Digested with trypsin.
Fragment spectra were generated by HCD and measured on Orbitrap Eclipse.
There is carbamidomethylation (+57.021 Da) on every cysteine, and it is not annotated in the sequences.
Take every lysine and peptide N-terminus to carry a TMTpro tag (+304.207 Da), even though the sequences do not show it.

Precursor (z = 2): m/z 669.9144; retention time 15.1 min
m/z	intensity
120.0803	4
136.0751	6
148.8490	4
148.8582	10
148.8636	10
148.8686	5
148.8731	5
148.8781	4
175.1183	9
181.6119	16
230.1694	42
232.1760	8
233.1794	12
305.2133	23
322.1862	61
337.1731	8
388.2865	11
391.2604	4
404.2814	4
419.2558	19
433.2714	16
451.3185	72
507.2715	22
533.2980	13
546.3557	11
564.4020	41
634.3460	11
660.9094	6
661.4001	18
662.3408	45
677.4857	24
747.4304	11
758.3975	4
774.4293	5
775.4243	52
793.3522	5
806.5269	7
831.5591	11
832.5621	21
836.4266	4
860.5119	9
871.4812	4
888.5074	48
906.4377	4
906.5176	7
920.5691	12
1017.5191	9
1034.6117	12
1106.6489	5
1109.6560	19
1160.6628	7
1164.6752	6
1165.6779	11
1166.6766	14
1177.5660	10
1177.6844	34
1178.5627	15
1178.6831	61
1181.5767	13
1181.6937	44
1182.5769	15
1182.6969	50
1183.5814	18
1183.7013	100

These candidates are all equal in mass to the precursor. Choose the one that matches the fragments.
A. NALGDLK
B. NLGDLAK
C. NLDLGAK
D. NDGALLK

Answer: D (NDGALLK).

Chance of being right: 0.85
Fragment assignments: 451.32 = y1; 564.40 = y2; 677.49 = y3; 920.57 = y6; 419.26 = b1; 662.34 = b4; 775.42 = b5; 888.51 = b6; 758.40 = b5-NH3; 871.48 = b6-NH3; 391.26 = a1; 634.35 = a4; 747.43 = a5; 860.51 = a6; 660.91 = parent-H2O++; 661.40 = parent-NH3++; 305.21 = cleaved tag